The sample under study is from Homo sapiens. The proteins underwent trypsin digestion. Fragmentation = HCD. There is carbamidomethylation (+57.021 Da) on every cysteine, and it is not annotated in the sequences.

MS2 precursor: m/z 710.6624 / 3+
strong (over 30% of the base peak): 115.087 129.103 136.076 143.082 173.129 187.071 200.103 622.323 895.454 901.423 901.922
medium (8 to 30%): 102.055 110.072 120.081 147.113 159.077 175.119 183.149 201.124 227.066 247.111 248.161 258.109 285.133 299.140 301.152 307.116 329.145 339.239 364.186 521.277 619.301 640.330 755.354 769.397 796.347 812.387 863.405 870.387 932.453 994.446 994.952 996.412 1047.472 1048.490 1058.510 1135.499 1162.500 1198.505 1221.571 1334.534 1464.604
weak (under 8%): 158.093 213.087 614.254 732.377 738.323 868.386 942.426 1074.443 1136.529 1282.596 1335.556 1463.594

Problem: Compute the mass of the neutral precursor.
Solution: By the relation M = (m/z − 1.00728) × 3, M is 2128.965 Da.

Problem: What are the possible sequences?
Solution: AAGEPIKEGDN[Deamidated]DYFTCITK - 0.99

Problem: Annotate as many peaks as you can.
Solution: immonium E at 102.06 | a2 at 115.09 | immonium F at 120.08 | y1-H2O at 129.10 | immonium Y at 136.08 | b2 at 143.08 | y1 at 147.11 | int(GE-CO) at 159.08 | int(GE) at 187.07 | b3 at 200.10 | y2 at 248.16 | int(AGE) at 258.11 | a4 at 301.15 | b4 at 329.15 | int(PIK) at 339.24 | y4 at 521.28 | y5 at 622.32 | int(PIKEGD) at 640.33 | y6 at 769.40 | y13++ at 796.35 | y15++ at 901.42 | y15++ M+1 at 901.92 | y7 at 932.45 | y17++ at 994.45 | y17++ M+1 at 994.95 | y8 at 1047.47 | y9 at 1162.50 | b12 at 1198.51 | y11 at 1334.53 | y12 at 1463.59

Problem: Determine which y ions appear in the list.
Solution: y1, y2, y4, y5, y6, y7, y8, y9, y11, y12, y13, y15 and y17.

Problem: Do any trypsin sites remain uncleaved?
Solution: Number missed: 1, directly after K7.

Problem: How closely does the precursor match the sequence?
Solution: +1.4 ppm, based on a calculated m/z of 710.6614.